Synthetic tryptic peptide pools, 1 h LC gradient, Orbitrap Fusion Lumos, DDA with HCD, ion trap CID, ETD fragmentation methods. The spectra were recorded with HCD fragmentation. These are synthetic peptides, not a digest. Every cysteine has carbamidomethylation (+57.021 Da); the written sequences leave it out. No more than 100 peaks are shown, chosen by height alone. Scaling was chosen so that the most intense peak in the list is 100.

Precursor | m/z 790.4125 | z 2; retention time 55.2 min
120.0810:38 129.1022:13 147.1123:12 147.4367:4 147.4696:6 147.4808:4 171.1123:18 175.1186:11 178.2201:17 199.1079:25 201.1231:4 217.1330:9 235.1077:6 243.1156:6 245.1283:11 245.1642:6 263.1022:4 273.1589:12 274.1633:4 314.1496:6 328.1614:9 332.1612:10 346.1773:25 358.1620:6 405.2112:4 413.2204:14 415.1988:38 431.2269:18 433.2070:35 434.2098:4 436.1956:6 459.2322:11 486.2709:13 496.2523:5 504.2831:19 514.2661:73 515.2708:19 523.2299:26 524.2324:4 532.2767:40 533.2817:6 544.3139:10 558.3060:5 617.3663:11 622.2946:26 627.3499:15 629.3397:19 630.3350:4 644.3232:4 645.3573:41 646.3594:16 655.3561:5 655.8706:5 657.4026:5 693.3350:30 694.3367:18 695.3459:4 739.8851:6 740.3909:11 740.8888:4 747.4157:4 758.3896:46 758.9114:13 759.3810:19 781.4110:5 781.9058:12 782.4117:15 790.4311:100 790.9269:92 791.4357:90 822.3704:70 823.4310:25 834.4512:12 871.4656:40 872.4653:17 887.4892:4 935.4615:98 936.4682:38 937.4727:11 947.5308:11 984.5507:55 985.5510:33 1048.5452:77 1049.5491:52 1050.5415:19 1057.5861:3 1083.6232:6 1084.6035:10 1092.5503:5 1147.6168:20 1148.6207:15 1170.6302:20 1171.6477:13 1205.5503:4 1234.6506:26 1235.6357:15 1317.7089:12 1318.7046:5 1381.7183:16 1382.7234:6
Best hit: TPFSVIIEAVSNM[Oxidation]R
Estimated probability: 0.99
Modifications: oxidation on M13
Elemental formula: C69H114N18O22S
Precursor error: +1.8 ppm
Bonds covered: 12 of 13
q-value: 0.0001
Precursor neutral mass: 1578.810 Da
Order taken from the database: N12-M13
Fragment matches: 120.0810 [immonium F], 171.1123 [a2], 175.1186 [y1], 199.1079 [b2], 217.1330 [int(PF-CO)], 235.1077 [int(FS)], 245.1283 [int(PF)], 314.1496 [int(PFS-H2O)], 328.1614 [b3-H2O], 332.1612 [int(PFS)], 346.1773 [b3], 405.2112 [a4], 415.1988 [b4-H2O], 431.2269 [int(PFSV)], 433.2070 [b4], 434.2098 [b4 isotope], 436.1956 [y3], 459.2322 [y8-H2O++], 504.2831 [a5], 514.2661 [b5-H2O], 515.2708 [b5-H2O isotope], 523.2299 [y4], 524.2324 [y4 isotope], 532.2767 [b5], 533.2817 [b5 isotope], 544.3139 [int(PFSVI)], 558.3060 [y5-CH4SO], 617.3663 [a6], 622.2946 [y5], 627.3499 [b6-H2O], 629.3397 [y6-CH4SO], 630.3350 [y6-CH4SO isotope], 645.3573 [b6], 646.3594 [b6 isotope], 657.4026 [int(PFSVII)], 693.3350 [y6], 694.3367 [y6 isotope], 695.3459 [y6 2nd isotope], 739.8851 [y13++], 758.3896 [y7-CH4SO], 759.3810 [y7-CH4SO isotope], 781.4110 [precursor-H2O++], 781.9058 [precursor-NH3++], 782.4117 [precursor-NH3++ isotope], 822.3704 [y7], 871.4656 [y8-CH4SO], 872.4653 [y8-CH4SO isotope], 887.4892 [b8], 935.4615 [y8], 936.4682 [y8 isotope], 937.4727 [y8 2nd isotope], 984.5507 [y9-CH4SO], 985.5510 [y9-CH4SO isotope], 1048.5452 [y9], 1049.5491 [y9 isotope], 1050.5415 [y9 2nd isotope], 1057.5861 [b10], 1083.6232 [y10-CH4SO], 1147.6168 [y10], 1148.6207 [y10 isotope], 1234.6506 [y11], 1235.6357 [y11 isotope], 1317.7089 [y12-CH4SO], 1318.7046 [y12-CH4SO isotope], 1381.7183 [y12], 1382.7234 [y12 isotope]